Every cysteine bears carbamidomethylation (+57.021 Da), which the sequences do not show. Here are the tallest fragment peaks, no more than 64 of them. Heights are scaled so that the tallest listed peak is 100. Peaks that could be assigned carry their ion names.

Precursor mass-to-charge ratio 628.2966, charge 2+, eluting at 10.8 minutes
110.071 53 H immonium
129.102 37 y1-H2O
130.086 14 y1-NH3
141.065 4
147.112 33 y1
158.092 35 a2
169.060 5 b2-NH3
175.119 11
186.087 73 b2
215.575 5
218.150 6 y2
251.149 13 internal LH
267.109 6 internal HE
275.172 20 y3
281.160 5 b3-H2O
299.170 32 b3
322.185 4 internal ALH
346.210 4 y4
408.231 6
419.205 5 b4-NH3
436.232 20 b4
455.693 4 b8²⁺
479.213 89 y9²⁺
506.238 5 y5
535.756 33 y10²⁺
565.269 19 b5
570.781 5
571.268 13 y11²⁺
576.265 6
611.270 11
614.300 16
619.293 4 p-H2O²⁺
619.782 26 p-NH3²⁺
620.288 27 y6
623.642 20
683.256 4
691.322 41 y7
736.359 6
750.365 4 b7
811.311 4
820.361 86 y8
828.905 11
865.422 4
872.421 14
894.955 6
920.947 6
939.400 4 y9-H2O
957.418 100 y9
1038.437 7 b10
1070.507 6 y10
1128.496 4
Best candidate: NALHEANCAGAK
Assignment confidence: 99%
Mods: only the fixed ones; Monoisotopic mass: 1254.5775 Da; Cleavages seen: 11 of 11; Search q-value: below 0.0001; Protein match: Glutamate decarboxylase (A0A7M7G2G6); Protein's organism: Nasonia vitripennis; Neutral mass: 1254.579 Da

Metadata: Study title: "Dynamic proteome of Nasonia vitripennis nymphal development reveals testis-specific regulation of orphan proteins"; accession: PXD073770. Derived from Nasonia vitripennis. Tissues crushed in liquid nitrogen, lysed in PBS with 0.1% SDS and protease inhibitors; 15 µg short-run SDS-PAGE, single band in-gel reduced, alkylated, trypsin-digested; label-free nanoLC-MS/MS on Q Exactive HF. The proteins had been digested by trypsin. For these measurements the instrument was Q Exactive HF.